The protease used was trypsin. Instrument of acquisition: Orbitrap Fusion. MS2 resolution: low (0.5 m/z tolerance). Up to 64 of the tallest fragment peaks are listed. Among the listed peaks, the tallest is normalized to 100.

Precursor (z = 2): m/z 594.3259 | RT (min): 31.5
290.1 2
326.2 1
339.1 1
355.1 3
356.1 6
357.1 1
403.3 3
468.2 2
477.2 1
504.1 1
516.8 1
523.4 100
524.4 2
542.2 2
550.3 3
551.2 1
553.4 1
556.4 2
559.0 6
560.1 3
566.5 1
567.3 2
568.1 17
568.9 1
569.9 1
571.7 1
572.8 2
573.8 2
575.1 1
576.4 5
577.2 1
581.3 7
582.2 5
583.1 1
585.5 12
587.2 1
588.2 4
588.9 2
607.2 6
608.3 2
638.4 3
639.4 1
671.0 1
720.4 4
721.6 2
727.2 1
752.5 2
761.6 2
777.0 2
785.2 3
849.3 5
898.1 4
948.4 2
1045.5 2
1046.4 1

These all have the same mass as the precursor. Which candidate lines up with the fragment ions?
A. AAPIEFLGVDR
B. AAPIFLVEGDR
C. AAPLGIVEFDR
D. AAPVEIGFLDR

The answer is D.

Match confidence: 0.99
Interpreted peaks:
290.1	y2
403.3	y3
468.2	b5
523.4	y9^2
550.3	y4
551.2	y4 M+1
559.0	y10^2
581.3	b6
585.5	precursor-H2O^2
607.2	y5
608.3	y5 M+1
638.4	b7
639.4	b7 M+1
720.4	y6
721.6	y6 M+1
785.2	b8
849.3	y7